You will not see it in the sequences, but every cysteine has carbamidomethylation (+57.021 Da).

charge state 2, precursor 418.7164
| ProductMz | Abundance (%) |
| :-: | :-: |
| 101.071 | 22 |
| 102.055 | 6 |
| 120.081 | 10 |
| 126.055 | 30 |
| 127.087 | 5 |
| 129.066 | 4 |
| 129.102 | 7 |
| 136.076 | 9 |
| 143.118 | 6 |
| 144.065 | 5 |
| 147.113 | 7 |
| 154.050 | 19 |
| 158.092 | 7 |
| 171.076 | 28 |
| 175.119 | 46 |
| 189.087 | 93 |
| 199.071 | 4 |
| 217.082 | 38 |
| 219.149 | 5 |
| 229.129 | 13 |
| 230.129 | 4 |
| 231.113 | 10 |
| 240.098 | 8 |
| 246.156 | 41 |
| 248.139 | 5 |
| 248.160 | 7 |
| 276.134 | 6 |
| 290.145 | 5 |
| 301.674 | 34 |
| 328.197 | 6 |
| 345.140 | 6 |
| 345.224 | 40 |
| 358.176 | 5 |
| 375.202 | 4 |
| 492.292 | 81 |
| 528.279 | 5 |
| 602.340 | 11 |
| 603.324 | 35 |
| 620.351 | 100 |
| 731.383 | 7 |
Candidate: SEQFVAR - near certain
Modified residues: none; Molecular formula: C36H57N11O12; Calculated mass: 835.4188 Da; Share of listed intensity explained: 73%; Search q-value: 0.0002; Residues whose order the peaks leave open: none
Labelled peaks: 101.07 is imm(Q), 102.06 is imm(E), 120.08 is imm(F), 158.09 is y1-NH3+, 175.12 is y1+, 189.09 is a2+, 199.07 is b2-H2O+, 217.08 is b2+, 229.13 is y2-NH3+, 246.16 is y2+, 248.14 is internal-QF-CO, 276.13 is internal-QF, 328.20 is y3-NH3+, 345.14 is b3+, 345.22 is y3+, 375.20 is y6++, 492.29 is y4+, 603.32 is y5-NH3+, 620.35 is y5+, 731.38 is y6-H2O+

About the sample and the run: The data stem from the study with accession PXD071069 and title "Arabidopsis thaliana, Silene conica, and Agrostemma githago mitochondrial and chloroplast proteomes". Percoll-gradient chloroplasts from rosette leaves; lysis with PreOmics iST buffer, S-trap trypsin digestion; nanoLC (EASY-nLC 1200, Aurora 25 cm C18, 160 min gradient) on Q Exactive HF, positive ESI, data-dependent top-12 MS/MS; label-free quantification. The sample: organism: Arabidopsis thaliana; strain: Col-0; material: purified chloroplasts from rosette leaves; time: about 9 weeks after sowing; medium: potting mix, short day (10 h light); extract: PreOmics iST lysis, S-trap tryptic digest. Digestion: trypsin. Acquired on Q Exactive HF with HCD.